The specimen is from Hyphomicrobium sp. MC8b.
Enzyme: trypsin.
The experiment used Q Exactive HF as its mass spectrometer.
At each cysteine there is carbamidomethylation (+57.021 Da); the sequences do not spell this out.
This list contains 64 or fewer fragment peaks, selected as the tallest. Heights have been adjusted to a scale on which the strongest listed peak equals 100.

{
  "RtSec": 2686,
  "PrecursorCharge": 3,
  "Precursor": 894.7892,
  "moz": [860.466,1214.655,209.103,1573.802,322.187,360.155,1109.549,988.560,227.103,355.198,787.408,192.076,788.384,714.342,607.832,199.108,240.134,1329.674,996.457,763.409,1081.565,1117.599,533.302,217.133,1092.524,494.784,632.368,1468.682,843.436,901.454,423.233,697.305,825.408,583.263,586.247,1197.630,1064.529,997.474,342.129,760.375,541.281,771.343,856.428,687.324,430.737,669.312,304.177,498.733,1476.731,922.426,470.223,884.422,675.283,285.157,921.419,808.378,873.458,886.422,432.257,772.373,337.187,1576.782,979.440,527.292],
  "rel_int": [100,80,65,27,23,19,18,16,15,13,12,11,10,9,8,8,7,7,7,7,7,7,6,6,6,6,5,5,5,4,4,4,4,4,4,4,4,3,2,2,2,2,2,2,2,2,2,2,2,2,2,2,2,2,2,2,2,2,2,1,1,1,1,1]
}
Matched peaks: {"y4": 432.257, "y5 +T": 533.302, "y6 +V": 632.368, "y7 +M": 763.409, "y8 +P": 860.466, "y8(2+)": 430.737, "y9 +K": 988.560, "y9(2+)": 494.784, "y10 +E": 1117.599, "y11 +P": 1214.655, "y11(2+)": 607.832, "y12 +D": 1329.674, "y13 +F": 1476.731, "y14 +P": 1573.802, "y14(2+)": 787.408, "b2 +AH": 209.103, "b3 +I": 322.187, "b4 +T": 423.233, "b5 +C": 583.263, "b6 +N": 697.305, "b7 +K": 825.408, "b8(2+) +N": 470.223, "b9 +G": 996.457, "b9(2+)": 498.733, "b10 +I": 1109.549, "b13 +PFD": 1468.682, "y8-NH3": 843.436, "y11-NH3": 1197.630, "b3-H2O": 304.177, "b7-NH3": 808.378, "b8-H2O": 921.419, "b8-NH3": 922.426, "b9-NH3": 979.440, "b10-NH3": 1092.524, "a6": 669.312, "internal PE-CO": 199.108, "internal PE": 227.103, "internal NGI": 285.157, "internal PEK-H2O": 337.187, "internal DPE": 342.129, "internal PEK": 355.198, "internal PFD": 360.155, "internal PFDPE": 586.247, "internal PFDPEK": 714.342}
Putative peptide: AHITCNKNGIPFDPEKPMVTSGIR, probability 99%
Modified residues: only the fixed ones
Precursor error: +1.5 ppm
Bonds covered: 19 of 23
Observed mass: 2681.346 Da
Order taken from the database: A1-H2, S21-R24